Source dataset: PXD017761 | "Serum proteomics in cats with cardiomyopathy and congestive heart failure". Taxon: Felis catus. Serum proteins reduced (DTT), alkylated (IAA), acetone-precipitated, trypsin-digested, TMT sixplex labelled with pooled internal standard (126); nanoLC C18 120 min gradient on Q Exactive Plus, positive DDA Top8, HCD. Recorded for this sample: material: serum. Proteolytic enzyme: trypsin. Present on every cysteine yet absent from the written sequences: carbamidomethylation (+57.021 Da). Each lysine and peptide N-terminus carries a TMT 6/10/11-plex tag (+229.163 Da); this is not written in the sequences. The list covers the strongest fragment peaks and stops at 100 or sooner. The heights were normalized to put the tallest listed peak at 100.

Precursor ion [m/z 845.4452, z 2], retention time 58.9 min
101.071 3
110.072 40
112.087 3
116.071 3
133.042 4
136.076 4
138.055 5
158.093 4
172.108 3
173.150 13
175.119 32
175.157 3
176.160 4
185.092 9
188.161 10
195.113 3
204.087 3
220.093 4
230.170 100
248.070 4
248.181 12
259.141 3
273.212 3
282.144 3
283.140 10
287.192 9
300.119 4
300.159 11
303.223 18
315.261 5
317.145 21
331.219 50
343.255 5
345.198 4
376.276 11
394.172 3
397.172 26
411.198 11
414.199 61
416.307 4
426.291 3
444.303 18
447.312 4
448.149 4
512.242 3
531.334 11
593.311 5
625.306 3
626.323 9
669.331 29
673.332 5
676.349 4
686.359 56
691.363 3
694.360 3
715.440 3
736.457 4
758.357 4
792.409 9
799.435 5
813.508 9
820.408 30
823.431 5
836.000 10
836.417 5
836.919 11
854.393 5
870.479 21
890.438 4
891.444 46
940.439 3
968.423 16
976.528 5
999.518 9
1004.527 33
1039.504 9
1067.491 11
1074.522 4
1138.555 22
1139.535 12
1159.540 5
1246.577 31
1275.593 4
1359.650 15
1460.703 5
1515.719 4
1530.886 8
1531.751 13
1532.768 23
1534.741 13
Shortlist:
* TISCEAIPGQQTR, probability 99%
Modified residues: only the fixed ones
Precursor error: +2.4 ppm
Share of listed intensity explained: 52%
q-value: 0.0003
Source protein: Complement factor properdin (CFP, A0ABI7W0Q3)
Position in protein: 335-347
Taxon: Felis catus
Residues whose order the peaks leave open: P8-T12
Annotated peaks:
| m/z | ion |
|---|---|
| 175.119 | y1 +R |
| 686.359 | y6 |
| 799.435 | y7 +I |
| 870.479 | y8 +A |
| 999.518 | y9 +E |
| 1159.540 | y10 +C |
| 1246.577 | y11 +S |
| 331.219 | b1 +T |
| 444.303 | b2 +I |
| 531.334 | b3 +S |
| 691.363 | b4 +C |
| 820.408 | b5 +E |
| 891.444 | b6 +A |
| 1004.527 | b7 +I |
| 158.093 | y1-NH3 |
| 259.141 | y2-NH3 |
| 669.331 | y6-NH3 |
| 426.291 | b2-H2O |
| 303.223 | a1 |
| 416.307 | a2 |
| 792.409 | a5 |
| 976.528 | a7 |
| 836.919 | precursor-NH3++ |
| 283.140 | int. PGQ |
| 411.198 | int. PGQQ |
| 448.149 | int. SCEA |
| 512.242 | int. PGQQT |
| 101.071 | Q immonium |
| 112.087 | R-NH3 immonium |
| 133.042 | C(cam) immonium |
| 230.170 | cleaved tag |